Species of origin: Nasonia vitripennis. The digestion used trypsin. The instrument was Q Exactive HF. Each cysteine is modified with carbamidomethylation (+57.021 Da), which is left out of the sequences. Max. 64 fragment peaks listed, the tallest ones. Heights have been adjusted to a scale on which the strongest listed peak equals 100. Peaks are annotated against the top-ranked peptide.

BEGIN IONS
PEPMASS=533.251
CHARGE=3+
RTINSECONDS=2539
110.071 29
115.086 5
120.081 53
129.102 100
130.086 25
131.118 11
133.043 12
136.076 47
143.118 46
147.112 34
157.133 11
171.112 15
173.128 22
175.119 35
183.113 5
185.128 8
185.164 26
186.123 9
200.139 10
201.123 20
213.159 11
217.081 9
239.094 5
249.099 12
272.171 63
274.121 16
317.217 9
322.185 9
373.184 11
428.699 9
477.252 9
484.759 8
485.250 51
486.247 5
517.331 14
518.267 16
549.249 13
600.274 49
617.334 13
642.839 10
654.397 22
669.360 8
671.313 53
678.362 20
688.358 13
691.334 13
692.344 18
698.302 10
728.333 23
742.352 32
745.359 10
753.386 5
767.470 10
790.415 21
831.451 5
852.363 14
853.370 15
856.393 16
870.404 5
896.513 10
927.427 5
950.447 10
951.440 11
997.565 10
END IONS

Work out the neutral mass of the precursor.
The neutral mass is 1596.731 Da, from (m/z − 1.00728) × 3.

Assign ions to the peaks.
175.12 y(1) +R | 322.19 y(2) +F | 485.25 y(3) +Y | 600.27 y(4) +D | 671.31 y(5) +A | 742.35 y(6) +A | 870.40 y(7) +Q | 171.11 b(2) +AV | 728.33 b(6) | 856.39 b(7) +Q | 428.70 b(7)^2+ | 927.43 b(8) +A | 143.12 a(2) | 110.07 H immonium | 120.08 F immonium | 136.08 Y immonium

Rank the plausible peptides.
1. AVQHYEQAADYFR (prob. 99%)